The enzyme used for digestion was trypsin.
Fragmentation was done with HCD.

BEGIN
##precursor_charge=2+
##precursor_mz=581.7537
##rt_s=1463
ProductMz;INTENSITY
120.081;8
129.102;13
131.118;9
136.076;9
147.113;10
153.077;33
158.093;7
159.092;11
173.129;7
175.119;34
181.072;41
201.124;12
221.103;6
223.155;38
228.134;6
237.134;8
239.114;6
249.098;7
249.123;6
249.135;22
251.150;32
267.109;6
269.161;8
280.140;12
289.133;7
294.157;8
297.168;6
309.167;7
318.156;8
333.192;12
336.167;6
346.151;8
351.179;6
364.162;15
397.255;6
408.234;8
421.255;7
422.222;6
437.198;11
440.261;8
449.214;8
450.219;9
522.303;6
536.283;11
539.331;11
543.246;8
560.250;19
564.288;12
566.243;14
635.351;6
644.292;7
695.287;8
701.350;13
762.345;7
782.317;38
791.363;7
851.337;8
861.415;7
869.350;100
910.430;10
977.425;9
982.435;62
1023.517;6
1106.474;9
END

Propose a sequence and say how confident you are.
(carb)-HLSSEEMMR, firm, 99%

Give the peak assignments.
153.077 a1
158.093 y1-17
173.129 int LS-28
175.119 y1
181.072 b1
201.124 int LS
289.133 y2-17
294.157 b2
437.198 y3
566.243 y4
695.287 y5
782.317 y6
851.337 y7-18
869.350 y7
982.435 y8